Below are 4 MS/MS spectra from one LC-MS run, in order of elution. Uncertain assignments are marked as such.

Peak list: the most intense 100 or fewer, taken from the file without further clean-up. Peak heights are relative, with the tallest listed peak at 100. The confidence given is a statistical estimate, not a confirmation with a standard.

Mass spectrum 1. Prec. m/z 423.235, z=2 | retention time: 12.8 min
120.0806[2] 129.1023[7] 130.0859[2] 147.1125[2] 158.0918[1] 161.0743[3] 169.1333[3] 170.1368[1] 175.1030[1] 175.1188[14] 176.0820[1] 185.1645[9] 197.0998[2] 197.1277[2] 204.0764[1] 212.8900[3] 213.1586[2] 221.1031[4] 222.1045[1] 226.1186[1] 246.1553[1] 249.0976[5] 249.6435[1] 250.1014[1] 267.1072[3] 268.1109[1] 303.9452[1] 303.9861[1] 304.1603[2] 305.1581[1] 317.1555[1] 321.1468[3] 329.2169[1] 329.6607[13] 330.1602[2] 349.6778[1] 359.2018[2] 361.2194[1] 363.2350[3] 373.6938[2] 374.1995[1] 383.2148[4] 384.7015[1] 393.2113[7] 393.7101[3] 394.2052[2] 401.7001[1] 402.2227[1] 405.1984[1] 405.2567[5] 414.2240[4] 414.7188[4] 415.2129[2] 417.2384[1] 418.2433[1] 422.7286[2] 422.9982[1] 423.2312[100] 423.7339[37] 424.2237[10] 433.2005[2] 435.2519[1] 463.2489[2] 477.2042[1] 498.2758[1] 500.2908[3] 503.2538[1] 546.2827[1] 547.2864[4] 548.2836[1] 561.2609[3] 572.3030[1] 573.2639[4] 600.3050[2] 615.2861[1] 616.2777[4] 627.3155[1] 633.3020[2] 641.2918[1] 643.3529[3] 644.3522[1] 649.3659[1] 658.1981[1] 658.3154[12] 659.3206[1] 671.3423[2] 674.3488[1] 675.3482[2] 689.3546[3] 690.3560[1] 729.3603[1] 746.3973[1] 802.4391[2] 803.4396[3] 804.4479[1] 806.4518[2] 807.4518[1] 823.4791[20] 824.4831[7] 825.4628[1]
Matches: {"VIVEHAR and a sodium ion in place of a proton (+21.982 Da), position not fixed by the fragments": "probable"}
Peak labels: 175.12 = y1, 246.16 = y2, 383.21 = y3, 633.30 = y5, 317.16 = y5(2+), 746.40 = y6, 373.69 = y6(2+), 213.16 = b2, 463.25 = b4, 600.31 = b5, 671.34 = b6, 158.09 = y1-NH3, 615.29 = y5-H2O, 616.28 = y5-NH3, 729.36 = y6-NH3, 185.16 = a2, 435.25 = a4, 643.35 = a6, 414.22 = precursor-H2O(2+), 414.72 = precursor-NH3(2+), 423.23 = precursor(2+), 423.73 = precursor(2+) iso1, 644.35 = a6 iso1

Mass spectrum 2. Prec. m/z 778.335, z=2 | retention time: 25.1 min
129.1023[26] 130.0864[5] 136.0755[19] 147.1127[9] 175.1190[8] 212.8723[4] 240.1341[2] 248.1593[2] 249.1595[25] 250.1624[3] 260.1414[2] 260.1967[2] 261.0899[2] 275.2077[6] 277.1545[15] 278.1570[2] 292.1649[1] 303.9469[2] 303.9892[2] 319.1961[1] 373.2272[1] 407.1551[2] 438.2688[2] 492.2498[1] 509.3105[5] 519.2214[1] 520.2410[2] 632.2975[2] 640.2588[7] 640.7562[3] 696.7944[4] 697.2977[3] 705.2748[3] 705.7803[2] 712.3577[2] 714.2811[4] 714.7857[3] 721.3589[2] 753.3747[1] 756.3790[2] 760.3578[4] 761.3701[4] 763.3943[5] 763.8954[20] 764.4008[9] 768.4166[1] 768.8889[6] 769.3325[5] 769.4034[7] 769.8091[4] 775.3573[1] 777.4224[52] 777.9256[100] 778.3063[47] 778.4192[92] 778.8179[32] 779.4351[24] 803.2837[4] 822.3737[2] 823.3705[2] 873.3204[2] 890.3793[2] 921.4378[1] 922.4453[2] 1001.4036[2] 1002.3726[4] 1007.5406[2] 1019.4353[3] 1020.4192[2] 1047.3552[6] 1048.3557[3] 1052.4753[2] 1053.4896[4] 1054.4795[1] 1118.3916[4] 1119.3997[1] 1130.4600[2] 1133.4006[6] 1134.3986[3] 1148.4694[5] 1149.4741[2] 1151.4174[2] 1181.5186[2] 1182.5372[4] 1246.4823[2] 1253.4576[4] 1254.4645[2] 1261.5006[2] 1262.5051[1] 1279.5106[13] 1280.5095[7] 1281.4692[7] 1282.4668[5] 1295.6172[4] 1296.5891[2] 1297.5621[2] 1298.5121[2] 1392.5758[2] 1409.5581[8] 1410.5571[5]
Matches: {"YLMEEDEDAYKK with a sodium ion in place of a proton (+21.982 Da); the site is not settled": "probable"}
From protein: Large ribosomal subunit protein uL18 (RPL5, P46777) | Position in protein: 210-221 | Species: Homo sapiens
Peak labels: 147.11 = y1, 275.21 = y2, 438.27 = y3, 509.31 = y4, 753.37 = y6, 890.38 = y7, 1019.44 = y8, 1148.47 = y9, 1279.51 = y10, 640.26 = y10(2+), 1392.58 = y11, 696.79 = y11(2+), 277.15 = b2, 803.28 = b6, 1047.36 = b8, 1118.39 = b9, 1281.47 = b10, 1409.56 = b11, 705.27 = b11(2+), 129.10 = y1-H2O, 130.09 = y1-NH3, 1001.40 = y8-H2O, 1130.46 = y9-H2O, 1261.50 = y10-H2O, 519.22 = b4-H2O, 249.16 = a2, 1253.46 = a10, 769.33 = precursor-H2O(2+), 769.81 = precursor-NH3(2+), 261.09 = int ME, 292.16 = int YK, 136.08 = immonium Y, 250.16 = a2 iso1, 278.16 = b2 iso1, 640.76 = y10(2+) iso1, 697.30 = y11(2+) iso1, 705.78 = b11(2+) iso1, 1048.36 = b8 iso1, 1119.40 = b9 iso1, 1149.47 = y9 iso1, 1254.46 = a10 iso1, 1262.51 = y10-H2O iso1, 1280.51 = y10 iso1, 1282.47 = b10 iso1, 1410.56 = b11 iso1

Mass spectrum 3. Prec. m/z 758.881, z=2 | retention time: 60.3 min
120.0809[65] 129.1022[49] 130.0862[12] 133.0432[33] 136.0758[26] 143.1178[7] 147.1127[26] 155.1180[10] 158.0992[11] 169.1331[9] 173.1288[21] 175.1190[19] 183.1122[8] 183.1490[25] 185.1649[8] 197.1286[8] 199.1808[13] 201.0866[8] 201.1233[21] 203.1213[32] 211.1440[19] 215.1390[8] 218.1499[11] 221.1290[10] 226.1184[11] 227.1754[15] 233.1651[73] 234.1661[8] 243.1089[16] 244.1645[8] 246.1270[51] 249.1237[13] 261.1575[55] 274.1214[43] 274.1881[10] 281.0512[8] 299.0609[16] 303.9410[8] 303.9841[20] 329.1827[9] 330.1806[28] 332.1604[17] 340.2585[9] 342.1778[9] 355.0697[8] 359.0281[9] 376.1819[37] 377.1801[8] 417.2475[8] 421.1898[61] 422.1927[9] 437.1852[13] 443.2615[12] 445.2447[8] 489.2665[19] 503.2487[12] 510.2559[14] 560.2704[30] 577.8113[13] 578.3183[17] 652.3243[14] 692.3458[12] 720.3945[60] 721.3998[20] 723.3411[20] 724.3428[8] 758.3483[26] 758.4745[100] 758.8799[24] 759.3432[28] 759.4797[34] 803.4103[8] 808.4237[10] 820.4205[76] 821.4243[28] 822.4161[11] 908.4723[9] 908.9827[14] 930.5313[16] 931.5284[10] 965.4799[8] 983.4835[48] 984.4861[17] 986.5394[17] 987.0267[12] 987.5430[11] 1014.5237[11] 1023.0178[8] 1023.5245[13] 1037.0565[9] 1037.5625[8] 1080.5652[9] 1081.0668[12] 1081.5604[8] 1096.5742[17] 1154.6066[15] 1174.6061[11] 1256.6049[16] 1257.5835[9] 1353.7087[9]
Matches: {"FIC[Carbamidomethyl]IYPAYLNN[Deamidated]K": "probable"}
From protein: Signal recognition particle 19 kDa protein (SRP19, P09132) | Position in protein: 15-26 | Species: Homo sapiens
Peak labels: 147.11 = y1, 376.18 = y3, 489.27 = y4, 652.32 = y5, 820.42 = y7, 983.48 = y8, 1096.57 = y9, 1256.60 = y10, 261.16 = b2, 421.19 = b3, 129.10 = y1-H2O, 130.09 = y1-NH3, 233.17 = a2, 758.88 = precursor(2+), 332.16 = int YPA, 437.19 = int C[Carbamidomethyl]IY, 445.24 = int IYPA, 120.08 = immonium F, 133.04 = immonium C(cam), 136.08 = immonium Y, 234.17 = a2 iso1, 422.19 = b3 iso1, 821.42 = y7 iso1, 984.49 = y8 iso1

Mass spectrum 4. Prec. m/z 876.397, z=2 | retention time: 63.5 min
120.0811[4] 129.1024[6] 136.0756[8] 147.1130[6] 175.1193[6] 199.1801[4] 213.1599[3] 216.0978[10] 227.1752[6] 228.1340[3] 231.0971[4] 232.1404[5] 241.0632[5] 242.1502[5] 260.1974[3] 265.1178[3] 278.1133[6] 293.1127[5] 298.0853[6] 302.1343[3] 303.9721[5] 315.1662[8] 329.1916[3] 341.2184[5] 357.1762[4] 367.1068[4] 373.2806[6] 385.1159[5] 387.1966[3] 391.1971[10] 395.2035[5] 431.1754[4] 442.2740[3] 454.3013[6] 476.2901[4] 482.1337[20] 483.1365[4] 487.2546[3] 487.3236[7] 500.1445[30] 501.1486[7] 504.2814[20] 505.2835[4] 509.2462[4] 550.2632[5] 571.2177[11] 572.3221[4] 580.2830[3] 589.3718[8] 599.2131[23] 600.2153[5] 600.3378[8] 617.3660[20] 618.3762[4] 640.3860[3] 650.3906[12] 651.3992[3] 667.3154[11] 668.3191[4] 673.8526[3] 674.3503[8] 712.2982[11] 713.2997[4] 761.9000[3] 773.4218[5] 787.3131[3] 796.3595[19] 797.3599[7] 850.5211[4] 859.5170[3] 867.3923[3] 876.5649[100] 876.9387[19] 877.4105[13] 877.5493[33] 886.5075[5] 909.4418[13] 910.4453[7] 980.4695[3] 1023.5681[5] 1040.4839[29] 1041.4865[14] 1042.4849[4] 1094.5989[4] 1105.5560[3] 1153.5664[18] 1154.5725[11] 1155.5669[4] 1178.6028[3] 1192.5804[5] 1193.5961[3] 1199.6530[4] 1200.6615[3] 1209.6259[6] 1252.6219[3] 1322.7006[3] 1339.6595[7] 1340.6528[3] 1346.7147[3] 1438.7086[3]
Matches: {"C[Pyro-carbamidomethyl]PGSDVIMIESANYGR": "favoured"}
Peak labels: 175.12 = y1, 232.14 = y2, 395.20 = y3, 509.25 = y4, 580.28 = y5, 667.32 = y6, 796.36 = y7, 909.44 = y8, 1040.48 = y9, 1153.57 = y10, 241.06 = b2, 298.09 = b3, 385.12 = b4, 500.14 = b5, 599.21 = b6, 712.30 = b7, 367.11 = b4-H2O, 482.13 = b5-H2O, 571.22 = a6, 867.39 = precursor-H2O(2+), 302.13 = int SDV, 487.25 = int IMIE, 136.08 = immonium Y, 483.14 = b5-H2O iso1, 501.15 = b5 iso1, 600.22 = b6 iso1, 668.32 = y6 iso1, 713.30 = b7 iso1, 797.36 = y7 iso1, 910.45 = y8 iso1, 1041.49 = y9 iso1, 1042.48 = y9 iso2, 1154.57 = y10 iso1, 1155.57 = y10 iso2

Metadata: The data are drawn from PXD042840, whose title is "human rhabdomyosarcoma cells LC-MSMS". Organism: Homo sapiens. Sample conditions: run type: blank. The digest was prepared with trypsin. Acquisition: HCD on Q Exactive HF.